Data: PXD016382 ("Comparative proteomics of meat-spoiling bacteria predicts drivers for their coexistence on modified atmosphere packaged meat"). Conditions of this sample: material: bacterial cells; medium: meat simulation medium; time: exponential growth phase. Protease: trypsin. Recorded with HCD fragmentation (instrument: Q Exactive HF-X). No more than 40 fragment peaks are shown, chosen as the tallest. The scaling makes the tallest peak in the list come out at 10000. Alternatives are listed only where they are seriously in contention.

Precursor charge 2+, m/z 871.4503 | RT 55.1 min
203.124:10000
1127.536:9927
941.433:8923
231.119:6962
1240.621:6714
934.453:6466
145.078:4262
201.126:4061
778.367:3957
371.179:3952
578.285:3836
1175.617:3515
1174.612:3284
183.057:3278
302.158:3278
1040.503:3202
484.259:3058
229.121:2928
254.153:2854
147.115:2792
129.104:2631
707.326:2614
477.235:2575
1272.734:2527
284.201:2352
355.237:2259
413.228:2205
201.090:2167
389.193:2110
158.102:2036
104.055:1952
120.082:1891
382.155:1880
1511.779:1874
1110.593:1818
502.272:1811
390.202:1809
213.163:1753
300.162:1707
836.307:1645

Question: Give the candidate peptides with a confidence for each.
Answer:
#1 MVASLLSVYAETSNEK 99%

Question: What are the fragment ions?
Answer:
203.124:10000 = a2+
1127.536:9927 = y10+
941.433:8923 = y8+
231.119:6962 = b2+
1240.621:6714 = y11+
934.453:6466 = ?
145.078:4262 = ?
201.126:4061 = internal SL
778.367:3957 = y7+
371.179:3952 = b4-H2O+
578.285:3836 = y5+
1175.617:3515 = ?
1174.612:3284 = ?
183.057:3278 = ?
302.158:3278 = b3+
1040.503:3202 = y9+
484.259:3058 = ?
229.121:2928 = ?
254.153:2854 = ?
147.115:2792 = y1+
129.104:2631 = y1-H2O+
707.326:2614 = y6+
477.235:2575 = y4+
1272.734:2527 = ?
284.201:2352 = ?
355.237:2259 = ?
413.228:2205 = ?
201.090:2167 = internal AE
389.193:2110 = b4+
158.102:2036 = ?
104.055:1952 = imm M
120.082:1891 = ?
382.155:1880 = ?
1511.779:1874 = y14+
1110.593:1818 = ?
502.272:1811 = b5+
390.202:1809 = y3+
213.163:1753 = ?
300.162:1707 = ?
836.307:1645 = ?

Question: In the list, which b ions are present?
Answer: b2, b3, b4 and b5.

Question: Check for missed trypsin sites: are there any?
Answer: Count: 0.

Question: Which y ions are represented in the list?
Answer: y1, y3, y4, y5, y6, y7, y8, y9, y10, y11 and y14.

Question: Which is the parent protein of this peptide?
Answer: Oxidoreductase (Putative)( EC:1.-) (C122C_1117, A0ABM9V021, Leuconostoc gasicomitatum), residues 11 to 26.